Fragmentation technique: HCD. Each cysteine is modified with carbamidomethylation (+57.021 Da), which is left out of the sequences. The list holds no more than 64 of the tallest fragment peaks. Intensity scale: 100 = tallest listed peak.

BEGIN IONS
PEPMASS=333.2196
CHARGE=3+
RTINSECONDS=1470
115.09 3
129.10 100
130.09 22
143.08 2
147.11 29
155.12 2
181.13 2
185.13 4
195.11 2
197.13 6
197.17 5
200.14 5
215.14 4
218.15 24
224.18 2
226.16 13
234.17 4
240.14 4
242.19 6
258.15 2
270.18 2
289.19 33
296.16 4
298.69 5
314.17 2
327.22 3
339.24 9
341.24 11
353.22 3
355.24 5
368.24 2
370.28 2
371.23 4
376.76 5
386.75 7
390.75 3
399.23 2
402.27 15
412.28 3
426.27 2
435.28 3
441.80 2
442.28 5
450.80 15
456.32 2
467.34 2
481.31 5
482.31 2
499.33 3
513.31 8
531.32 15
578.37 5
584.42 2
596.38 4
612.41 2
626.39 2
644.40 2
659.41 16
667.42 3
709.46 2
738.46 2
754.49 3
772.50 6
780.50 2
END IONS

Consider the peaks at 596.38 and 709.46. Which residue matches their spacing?
The peaks are 113.08 apart, matching leucine or isoleucine (L/I) with residue mass 113.08.

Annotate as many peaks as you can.
ion	m/z
int. AA-CO	115.09
y1-H2O	129.10
y1-NH3	130.09
int. AA	143.08
y1	147.11
int. IA	185.13
y2-H2O	200.14
y2	218.15
b2	226.16
b4(2+)	234.17
int. KE-H2O	240.14
int. KI	242.19
int. KE	258.15
y3	289.19
int. EIA-H2O	296.16
b5(2+)	298.69
int. EIA	314.17
parent-H2O(3+)	327.22
b3	339.24
int. IKE-H2O	353.22
b6(2+)	355.24
int. KIK	370.28
int. IKE	371.23
y7(2+)	386.75
b7(2+)	390.75
y4	402.27
b8(2+)	426.27
y8-H2O(2+)	441.80
y8-NH3(2+)	442.28
y8(2+)	450.80
b4	467.34
parent(2+)	499.33
y5-H2O	513.31
y5	531.32
b5-H2O	578.37
b5	596.38
y6	659.41
b6	709.46
y7-H2O	754.49
y7	772.50
b7	780.50

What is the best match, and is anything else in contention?
PKIKEIAAK
Confidence: high
Runners-up: nothing close